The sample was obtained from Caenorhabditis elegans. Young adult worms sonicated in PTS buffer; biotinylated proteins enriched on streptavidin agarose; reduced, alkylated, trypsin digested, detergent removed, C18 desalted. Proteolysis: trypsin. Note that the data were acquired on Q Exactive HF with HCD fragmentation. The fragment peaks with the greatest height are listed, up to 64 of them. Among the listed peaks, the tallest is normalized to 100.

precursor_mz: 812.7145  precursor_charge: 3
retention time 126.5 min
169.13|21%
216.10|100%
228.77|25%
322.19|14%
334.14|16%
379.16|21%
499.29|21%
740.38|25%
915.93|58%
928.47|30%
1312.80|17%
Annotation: 216.10 -> b2, 928.47 -> y7, 499.29 -> y4, 379.16 -> b3
Best match: TNYIDPWDEFNIHEYPVQR (60%)